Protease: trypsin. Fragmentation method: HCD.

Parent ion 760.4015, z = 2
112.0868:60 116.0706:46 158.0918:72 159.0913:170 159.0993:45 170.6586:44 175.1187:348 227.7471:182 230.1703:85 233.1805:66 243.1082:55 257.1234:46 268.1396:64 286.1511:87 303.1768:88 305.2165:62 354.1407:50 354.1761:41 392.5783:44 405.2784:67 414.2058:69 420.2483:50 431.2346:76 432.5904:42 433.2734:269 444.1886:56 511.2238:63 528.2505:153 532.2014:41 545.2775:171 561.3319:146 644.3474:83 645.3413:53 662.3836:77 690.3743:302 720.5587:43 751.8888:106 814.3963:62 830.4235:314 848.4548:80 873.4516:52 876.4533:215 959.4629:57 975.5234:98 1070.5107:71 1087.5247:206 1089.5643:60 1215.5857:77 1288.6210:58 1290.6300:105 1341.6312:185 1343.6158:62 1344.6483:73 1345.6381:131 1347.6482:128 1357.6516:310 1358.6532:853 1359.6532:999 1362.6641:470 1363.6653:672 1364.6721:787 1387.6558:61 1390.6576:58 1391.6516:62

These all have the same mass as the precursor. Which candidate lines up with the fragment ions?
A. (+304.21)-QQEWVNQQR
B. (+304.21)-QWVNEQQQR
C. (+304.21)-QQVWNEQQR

(+304.21)-QQEWVNQQR (A).

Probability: 99%
Peak annotations:
175.1187 → y1
830.4235 → y6
690.3743 → b3
433.2734 → b1
876.4533 → b4
1087.5247 → y8
545.2775 → y4
159.0913 → imm. W
528.2505 → y4-NH3
561.3319 → b2
751.8888 → parent-NH3^2+
975.5234 → b5
303.1768 → y2
286.1511 → y2-NH3
644.3474 → y5
848.4548 → a4
662.3836 → a3
431.2346 → y3
158.0918 → y1-NH3
1070.5107 → y8-NH3
414.2058 → y3-NH3
405.2784 → a1
305.2165 → whole tag
112.0868 → imm. R-NH3
1089.5643 → b6
959.4629 → y7
444.1886 → int QEW